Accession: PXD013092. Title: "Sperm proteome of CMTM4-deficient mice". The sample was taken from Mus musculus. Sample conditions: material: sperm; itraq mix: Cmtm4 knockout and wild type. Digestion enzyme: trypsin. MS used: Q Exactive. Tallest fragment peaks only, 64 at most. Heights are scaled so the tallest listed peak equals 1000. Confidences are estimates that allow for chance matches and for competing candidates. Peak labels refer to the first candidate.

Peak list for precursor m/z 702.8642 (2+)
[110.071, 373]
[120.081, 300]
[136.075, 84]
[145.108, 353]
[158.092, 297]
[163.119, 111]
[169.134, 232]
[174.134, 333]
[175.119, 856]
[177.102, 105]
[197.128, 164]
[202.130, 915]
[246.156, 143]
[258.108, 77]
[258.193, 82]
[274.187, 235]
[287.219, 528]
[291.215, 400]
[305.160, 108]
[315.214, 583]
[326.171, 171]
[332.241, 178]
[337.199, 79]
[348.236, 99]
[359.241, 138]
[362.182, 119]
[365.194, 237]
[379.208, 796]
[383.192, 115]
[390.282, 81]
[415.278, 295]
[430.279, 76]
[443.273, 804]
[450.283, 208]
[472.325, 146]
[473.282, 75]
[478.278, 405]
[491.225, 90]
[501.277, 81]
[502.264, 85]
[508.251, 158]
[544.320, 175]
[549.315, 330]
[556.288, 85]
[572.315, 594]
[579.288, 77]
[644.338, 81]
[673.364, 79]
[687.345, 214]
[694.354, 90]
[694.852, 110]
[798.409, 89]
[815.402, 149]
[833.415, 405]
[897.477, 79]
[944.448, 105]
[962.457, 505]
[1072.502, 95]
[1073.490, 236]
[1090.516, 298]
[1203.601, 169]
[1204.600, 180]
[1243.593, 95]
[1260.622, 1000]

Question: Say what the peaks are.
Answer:
ion	m/z
F immonium	120.08
whole tag	145.11
y1-NH3	158.09
internal PV-CO	169.13
a1	174.13
y1	175.12
internal PV	197.13
b1	202.13
internal QE	258.11
a2	287.22
y2-NH3	305.16
b2	315.21
internal EPV	326.17
y3-NH3	362.18
y3	379.21
internal PVEG	383.19
a3	415.28
b3	443.27
y4-NH3	491.23
y4	508.25
a4	544.32
b4	572.32
y6-NH3	687.35
prec-NH3++	694.35
prec-NH3++ iso1	694.85
b6	798.41
y7-H2O	815.40
y7	833.42
b7	897.48
y8-H2O	944.45
y8	962.46
y9-H2O	1072.50
y9-NH3	1073.49
y9	1090.52
y10	1203.60
y10 iso1	1204.60

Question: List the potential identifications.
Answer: {"[iTRAQ4plex]-GLQEEPVEGFR": "99%"}

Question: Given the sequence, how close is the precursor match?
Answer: Referenced to the computed m/z of 702.8656, the error is -2.0 ppm.

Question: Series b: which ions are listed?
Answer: b1, b2, b3, b4, b6 and b7.

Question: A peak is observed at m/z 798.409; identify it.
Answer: The ion b6 gives the peak at m/z 798.409; it corresponds to the first 6 residues (GLQEEP), charge 1+.

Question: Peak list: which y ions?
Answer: y1, y3, y4, y7, y8, y9 and y10.